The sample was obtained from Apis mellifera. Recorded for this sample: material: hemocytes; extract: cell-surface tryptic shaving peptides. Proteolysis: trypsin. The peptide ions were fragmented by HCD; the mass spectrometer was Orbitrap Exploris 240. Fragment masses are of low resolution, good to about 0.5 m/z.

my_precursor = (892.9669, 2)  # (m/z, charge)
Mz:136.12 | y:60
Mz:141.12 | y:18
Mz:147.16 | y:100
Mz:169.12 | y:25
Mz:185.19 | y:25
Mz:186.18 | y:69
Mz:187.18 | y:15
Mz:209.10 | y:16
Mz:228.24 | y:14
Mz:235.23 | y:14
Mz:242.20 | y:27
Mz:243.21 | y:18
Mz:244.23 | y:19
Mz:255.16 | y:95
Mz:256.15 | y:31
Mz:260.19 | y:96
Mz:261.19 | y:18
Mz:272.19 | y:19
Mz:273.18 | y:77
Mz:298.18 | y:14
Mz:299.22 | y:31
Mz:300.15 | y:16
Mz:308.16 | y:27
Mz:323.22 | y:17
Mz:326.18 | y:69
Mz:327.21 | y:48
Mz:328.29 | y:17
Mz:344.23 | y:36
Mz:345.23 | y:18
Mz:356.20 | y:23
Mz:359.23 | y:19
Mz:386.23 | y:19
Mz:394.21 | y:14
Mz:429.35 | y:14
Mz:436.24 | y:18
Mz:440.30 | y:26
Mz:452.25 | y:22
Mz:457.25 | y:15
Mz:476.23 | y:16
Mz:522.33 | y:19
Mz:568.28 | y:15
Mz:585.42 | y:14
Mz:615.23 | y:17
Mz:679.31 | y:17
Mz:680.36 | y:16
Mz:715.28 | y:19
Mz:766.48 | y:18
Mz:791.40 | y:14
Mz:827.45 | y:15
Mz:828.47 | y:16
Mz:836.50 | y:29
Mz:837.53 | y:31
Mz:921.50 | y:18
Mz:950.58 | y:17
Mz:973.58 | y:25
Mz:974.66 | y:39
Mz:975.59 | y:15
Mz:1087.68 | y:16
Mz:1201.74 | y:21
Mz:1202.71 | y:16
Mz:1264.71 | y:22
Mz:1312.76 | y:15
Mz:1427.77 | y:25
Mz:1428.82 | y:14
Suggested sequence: ANSALQNLHANEYVIK
Confidence: 98%
Calculated mass: 1783.9217 Da; Mass error: -1.4 ppm; Matched intensity: 49%; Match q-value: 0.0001
Labelled peaks:
Mz:136.12 | y:60 | label:Imm-Y
Mz:141.12 | y:18 | label:unassigned
Mz:147.16 | y:100 | label:y1
Mz:169.12 | y:25 | label:b2-NH3
Mz:185.19 | y:25 | label:unassigned
Mz:186.18 | y:69 | label:b2
Mz:187.18 | y:15 | label:unassigned
Mz:209.10 | y:16 | label:unassigned
Mz:228.24 | y:14 | label:unassigned
Mz:235.23 | y:14 | label:unassigned
Mz:242.20 | y:27 | label:y2-H2O
Mz:243.21 | y:18 | label:unassigned
Mz:244.23 | y:19 | label:unassigned
Mz:255.16 | y:95 | label:b3-H2O
Mz:256.15 | y:31 | label:unassigned
Mz:260.19 | y:96 | label:y2
Mz:261.19 | y:18 | label:unassigned
Mz:272.19 | y:19 | label:unassigned
Mz:273.18 | y:77 | label:b3
Mz:298.18 | y:14 | label:unassigned
Mz:299.22 | y:31 | label:unassigned
Mz:300.15 | y:16 | label:unassigned
Mz:308.16 | y:27 | label:unassigned
Mz:323.22 | y:17 | label:unassigned
Mz:326.18 | y:69 | label:b4-H2O
Mz:327.21 | y:48 | label:unassigned
Mz:328.29 | y:17 | label:unassigned
Mz:344.23 | y:36 | label:b4
Mz:345.23 | y:18 | label:unassigned
Mz:356.20 | y:23 | label:unassigned
Mz:359.23 | y:19 | label:y3
Mz:386.23 | y:19 | label:unassigned
Mz:394.21 | y:14 | label:unassigned
Mz:429.35 | y:14 | label:a5
Mz:436.24 | y:18 | label:unassigned
Mz:440.30 | y:26 | label:b5-NH3
Mz:452.25 | y:22 | label:unassigned
Mz:457.25 | y:15 | label:b5
Mz:476.23 | y:16 | label:unassigned
Mz:522.33 | y:19 | label:y4
Mz:568.28 | y:15 | label:b6-NH3
Mz:585.42 | y:14 | label:b6
Mz:615.23 | y:17 | label:unassigned
Mz:679.31 | y:17 | label:unassigned
Mz:680.36 | y:16 | label:unassigned
Mz:715.28 | y:19 | label:unassigned
Mz:766.48 | y:18 | label:unassigned
Mz:791.40 | y:14 | label:unassigned
Mz:827.45 | y:15 | label:unassigned
Mz:828.47 | y:16 | label:unassigned
Mz:836.50 | y:29 | label:y7
Mz:837.53 | y:31 | label:unassigned
Mz:921.50 | y:18 | label:a9
Mz:950.58 | y:17 | label:unassigned
Mz:973.58 | y:25 | label:y8
Mz:974.66 | y:39 | label:unassigned
Mz:975.59 | y:15 | label:unassigned
Mz:1087.68 | y:16 | label:unassigned
Mz:1201.74 | y:21 | label:unassigned
Mz:1202.71 | y:16 | label:unassigned
Mz:1264.71 | y:22 | label:unassigned
Mz:1312.76 | y:15 | label:unassigned
Mz:1427.77 | y:25 | label:unassigned
Mz:1428.82 | y:14 | label:unassigned